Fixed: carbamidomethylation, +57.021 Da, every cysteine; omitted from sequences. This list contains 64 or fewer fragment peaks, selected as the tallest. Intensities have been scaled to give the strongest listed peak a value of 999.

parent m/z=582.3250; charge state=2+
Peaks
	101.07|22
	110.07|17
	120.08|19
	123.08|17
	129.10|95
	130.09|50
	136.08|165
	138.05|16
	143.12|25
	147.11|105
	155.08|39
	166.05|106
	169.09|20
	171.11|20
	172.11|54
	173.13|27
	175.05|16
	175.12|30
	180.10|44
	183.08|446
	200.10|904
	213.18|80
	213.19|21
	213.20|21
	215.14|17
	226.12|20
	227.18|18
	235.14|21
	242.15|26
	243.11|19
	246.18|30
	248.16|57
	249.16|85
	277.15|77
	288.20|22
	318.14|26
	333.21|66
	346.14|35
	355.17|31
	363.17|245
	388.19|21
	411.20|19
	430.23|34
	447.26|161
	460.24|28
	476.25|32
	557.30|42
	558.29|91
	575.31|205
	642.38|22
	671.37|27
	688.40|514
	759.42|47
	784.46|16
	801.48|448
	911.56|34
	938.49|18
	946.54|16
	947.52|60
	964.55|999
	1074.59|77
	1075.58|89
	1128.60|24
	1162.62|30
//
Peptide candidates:
#1 AQYLLQNSVK (prob. 0.99)
Modified residues: none; Calculated monoisotopic mass: 1162.6346 Da; Error: +0.7 ppm; Intensity explained: 85%; Bonds covered: 8 of 9; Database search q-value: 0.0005; Source protein: Heterogeneous nuclear ribonucleoprotein K (HNRNPK, P61978); Location: 447-456; Organism: Homo sapiens; Residues whose order the peaks leave open: A1-Q2
Ion assignments:
964.55: y8
200.10: b2
688.40: y6
801.48: y7
183.08: b2-17
363.17: b3
575.31: y5
136.08: imm Y
447.26: y4
147.11: y1
129.10: y1-18
558.29: y5-17
1075.58: y9-17
249.16: int. YL-28
277.15: int. YL
1074.59: y9-18
333.21: y3
947.52: y8-17
172.11: a2
130.09: y1-17
557.30: y5-18
346.14: b3-17
430.23: y4-17
476.25: b4
246.18: y2
671.37: y6-17
242.15: int. LQ
101.07: imm Q
243.11: int. QN
227.18: int. LL
946.54: y8-18
784.46: y7-17

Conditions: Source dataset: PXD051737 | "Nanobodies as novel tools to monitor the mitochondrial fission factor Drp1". The sample derives from Homo sapiens. Sample details: strain: U2OS; material: cell lysate pull-down (bound fraction); extract: nanotrap immunoprecipitation. Digestion was done with trypsin. Instrument: Q Exactive HF. Processing: isotope clusters collapsed and converted to charge 1; other peaks left as measured.